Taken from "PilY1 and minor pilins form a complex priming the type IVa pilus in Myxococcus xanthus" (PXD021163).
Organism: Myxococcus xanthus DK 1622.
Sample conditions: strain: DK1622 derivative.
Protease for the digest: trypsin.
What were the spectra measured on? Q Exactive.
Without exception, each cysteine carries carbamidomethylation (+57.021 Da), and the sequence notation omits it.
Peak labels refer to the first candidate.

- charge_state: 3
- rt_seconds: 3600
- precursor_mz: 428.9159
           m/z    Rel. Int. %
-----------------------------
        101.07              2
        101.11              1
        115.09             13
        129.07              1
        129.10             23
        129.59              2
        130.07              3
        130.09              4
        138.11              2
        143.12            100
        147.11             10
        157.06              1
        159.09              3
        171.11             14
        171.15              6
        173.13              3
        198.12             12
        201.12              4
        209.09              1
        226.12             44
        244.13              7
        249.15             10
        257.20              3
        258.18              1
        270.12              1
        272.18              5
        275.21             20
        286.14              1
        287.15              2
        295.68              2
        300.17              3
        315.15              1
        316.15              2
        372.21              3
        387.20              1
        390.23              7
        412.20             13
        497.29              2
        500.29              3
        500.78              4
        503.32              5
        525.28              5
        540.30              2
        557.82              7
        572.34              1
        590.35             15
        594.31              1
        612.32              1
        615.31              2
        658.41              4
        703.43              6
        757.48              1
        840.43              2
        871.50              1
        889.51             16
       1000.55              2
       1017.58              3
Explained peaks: a2 at 143.12; internal-PQ at 226.12; y1-H2O at 129.10; y2 at 275.21; y7 at 889.51; y5 at 590.35; b2 at 171.11; internal-PQW at 412.20; internal-PQ-CO at 198.12; y1 at 147.11; y3 at 390.23; internal-DK at 244.13; y9(2+) at 557.82; y6 at 703.43; y4 at 503.32; internal-IPQW at 525.28; internal-WI-CO at 272.18; y8-NH3(2+) at 500.78; internal-IS at 201.12; y1-NH3 at 130.09; y8-H2O(2+) at 500.29; y2-H2O at 257.20; internal-WI at 300.17; y9(3+) at 372.21; imm W at 159.09; internal-IS-CO at 173.13; y8 at 1017.58; y8-NH3 at 1000.55; y5(2+) at 295.68; internal-SLD at 316.15; y2-NH3(2+) at 129.59; y2(2+) at 138.11; imm Q at 101.07; internal-QW-CO at 287.15; y5-H2O at 572.34; internal-PQWIS at 612.32; internal-WIS at 387.20; imm K at 101.11; y7-H2O at 871.50; internal-QW at 315.15; y2-NH3 at 258.18
Peptide matches:
#1 GIPQWISLDKK (confidence 99%)
Precursor mass error: +1.6 ppm | Matched intensity: 88% | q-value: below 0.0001 | Order not fixed by the main ion series: G1-I2